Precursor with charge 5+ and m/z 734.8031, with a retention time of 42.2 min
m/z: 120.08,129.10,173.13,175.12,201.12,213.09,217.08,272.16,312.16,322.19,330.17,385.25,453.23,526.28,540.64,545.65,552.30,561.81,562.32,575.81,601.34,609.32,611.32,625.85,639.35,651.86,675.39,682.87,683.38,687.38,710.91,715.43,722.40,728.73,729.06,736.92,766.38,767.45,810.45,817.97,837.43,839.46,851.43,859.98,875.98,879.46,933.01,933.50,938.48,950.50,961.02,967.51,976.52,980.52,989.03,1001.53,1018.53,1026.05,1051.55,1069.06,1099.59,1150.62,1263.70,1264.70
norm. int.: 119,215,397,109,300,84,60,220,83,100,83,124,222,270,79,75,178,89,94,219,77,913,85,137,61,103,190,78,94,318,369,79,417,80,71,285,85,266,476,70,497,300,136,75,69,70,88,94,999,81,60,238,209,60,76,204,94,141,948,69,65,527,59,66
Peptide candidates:
1. NVRPGDRISAAIVAITDDSVFVATGSKVDGVIDRR	fairly high
Calculated mass: 3668.9598 Da
Error: +5.3 ppm
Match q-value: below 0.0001
Protein: Ribosomal protein S1, putative (DVU_1469, Q72C15)
Observed mass: 3668.979 Da
Order not fixed by the main ion series: N1-I12, G25-D29, G30-R34
Interpreted peaks:
mz,ion
175.12,y1
715.43,y6
601.34,y11²⁺
651.86,y12²⁺
687.38,y13²⁺
736.92,y14²⁺
810.45,y15²⁺
540.64,y15³⁺
859.98,y16²⁺
961.02,y18²⁺
1018.53,y19²⁺
1069.06,y20²⁺
625.85,b12²⁺
675.39,b13²⁺
710.91,b14²⁺
767.45,b15²⁺
817.97,b16²⁺
545.65,b16³⁺
933.01,b18²⁺
976.52,b19²⁺
1026.05,b20²⁺
1099.59,b21²⁺
967.51,b19-H2O²⁺
312.16,int. ITD-H2O
330.17,int. ITD
120.08,imm. F
Likely interfering peptide: SLALKPNDPDVITDLGVMFR/3 at m/z 734.40, with b2 201.12, b3 272.16, y2 322.19, b4 385.25, y3 453.23, y4 552.30, y5 609.32, y6 722.40, y7 837.43, y8 938.48, b10 1051.55, b11 1150.62, b12 1263.70

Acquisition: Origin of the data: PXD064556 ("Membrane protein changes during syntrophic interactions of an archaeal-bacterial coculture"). The study covers Nitratidesulfovibrio vulgaris str. Hildenborough and Methanococcus maripaludis S2. Sample details: material: whole cells; medium: CCMA medium, anaerobic, 37 °C; time: stationary phase. Proteins were digested with trypsin. Tandem mass spectra were obtained on Orbitrap Exploris 480 by means of HCD fragmentation.